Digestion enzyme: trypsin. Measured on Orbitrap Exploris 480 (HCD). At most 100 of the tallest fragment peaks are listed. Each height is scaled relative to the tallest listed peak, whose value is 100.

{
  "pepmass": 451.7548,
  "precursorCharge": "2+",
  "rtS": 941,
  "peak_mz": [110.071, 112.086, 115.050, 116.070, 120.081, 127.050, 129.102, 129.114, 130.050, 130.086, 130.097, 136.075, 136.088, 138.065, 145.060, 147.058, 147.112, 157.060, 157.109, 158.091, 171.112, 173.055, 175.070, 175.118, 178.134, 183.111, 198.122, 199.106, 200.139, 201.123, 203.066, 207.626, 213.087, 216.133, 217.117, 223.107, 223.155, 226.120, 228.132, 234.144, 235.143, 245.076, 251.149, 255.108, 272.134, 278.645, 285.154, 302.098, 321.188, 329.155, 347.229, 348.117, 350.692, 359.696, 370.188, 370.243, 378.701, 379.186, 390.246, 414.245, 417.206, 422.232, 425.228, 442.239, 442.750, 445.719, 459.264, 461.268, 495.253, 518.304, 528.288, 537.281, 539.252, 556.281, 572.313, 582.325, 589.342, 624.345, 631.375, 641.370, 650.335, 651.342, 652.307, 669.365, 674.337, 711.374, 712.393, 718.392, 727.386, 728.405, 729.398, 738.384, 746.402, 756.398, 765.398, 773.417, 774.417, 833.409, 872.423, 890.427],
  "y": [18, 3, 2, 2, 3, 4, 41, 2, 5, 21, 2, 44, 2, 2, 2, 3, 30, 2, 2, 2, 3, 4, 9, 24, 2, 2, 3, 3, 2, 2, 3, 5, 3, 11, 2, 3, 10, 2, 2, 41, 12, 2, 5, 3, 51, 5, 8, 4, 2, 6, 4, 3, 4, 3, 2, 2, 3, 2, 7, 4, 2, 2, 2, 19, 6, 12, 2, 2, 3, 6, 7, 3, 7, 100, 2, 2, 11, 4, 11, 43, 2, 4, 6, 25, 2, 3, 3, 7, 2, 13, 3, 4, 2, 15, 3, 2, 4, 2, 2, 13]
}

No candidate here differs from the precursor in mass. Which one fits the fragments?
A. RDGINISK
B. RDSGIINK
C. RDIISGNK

A, which is RDGINISK.

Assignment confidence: near certain, 99%
Annotation:
112.09	immonium R-NH3
129.10	y1-H2O+
129.11	a1+
130.09	y1-NH3+
145.06	int. DG-CO
147.11	y1+
171.11	int. GI
173.06	int. DG
183.11	int. IS-H2O
200.14	int. IN-CO
201.12	int. IS
216.13	y2-H2O+
217.12	y2-NH3+
228.13	int. IN
234.14	y2+
255.11	b2-NH3+
272.13	b2+
278.65	b5++
285.15	int. GIN
329.16	b3+
347.23	y3+
370.19	b7-NH3++
378.70	b7++
414.25	a4+
442.24	b4+
442.75	p-H2O++
461.27	y4+
528.29	a5+
539.25	b5-NH3+
556.28	b5+
631.38	y6+
641.37	a6+
669.37	b6+
728.41	a7+
738.38	b7-H2O+
746.40	y7+
756.40	b7+